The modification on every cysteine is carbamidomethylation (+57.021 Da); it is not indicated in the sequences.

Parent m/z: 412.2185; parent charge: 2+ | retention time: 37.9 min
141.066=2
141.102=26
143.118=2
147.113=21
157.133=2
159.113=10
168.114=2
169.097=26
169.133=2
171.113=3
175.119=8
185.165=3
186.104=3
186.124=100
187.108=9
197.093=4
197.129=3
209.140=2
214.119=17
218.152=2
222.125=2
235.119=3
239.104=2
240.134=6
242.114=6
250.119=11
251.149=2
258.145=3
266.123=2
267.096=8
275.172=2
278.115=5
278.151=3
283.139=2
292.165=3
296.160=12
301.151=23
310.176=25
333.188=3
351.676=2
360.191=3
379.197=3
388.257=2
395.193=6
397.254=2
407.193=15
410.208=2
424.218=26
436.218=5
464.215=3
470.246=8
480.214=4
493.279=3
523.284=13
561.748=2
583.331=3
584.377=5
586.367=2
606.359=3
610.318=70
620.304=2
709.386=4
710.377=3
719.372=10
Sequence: NVSVNYK (confidence 99%)
Modified residues: none; Molecular formula: C36H58N10O12; Mass error: -1.4 ppm; Bonds covered: 6 of 6; Measured neutral mass: 822.422 Da
Fragment annotation:
y1: 147.113
VS-28 internal: 159.113
VS-18 internal: 169.097
a2: 186.124
VS internal: 187.108
b2-17: 197.093
b2: 214.119
NY-28 internal: 250.119
NY internal: 278.115
b3-18: 283.139
y2-18: 292.165
b3: 301.151
y2: 310.176
y3-17: 407.193
y3: 424.218
SVNY internal: 464.215
y4: 523.284
y5: 610.318
y6: 709.386

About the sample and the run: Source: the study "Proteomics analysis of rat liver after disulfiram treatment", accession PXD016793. This one is from Rattus norvegicus. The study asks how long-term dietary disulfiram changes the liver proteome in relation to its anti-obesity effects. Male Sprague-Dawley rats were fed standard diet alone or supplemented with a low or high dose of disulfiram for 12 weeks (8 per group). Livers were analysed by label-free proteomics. Recorded for this sample: strain: Sprague-Dawley; material: liver; treatment: none (standard diet alone); dose: 0 mg/kg body weight; medium: standard diet; time: 12 weeks. Peptides were produced with trypsin as the protease. Fragmentation was carried out by HCD, with Q Exactive as the instrument.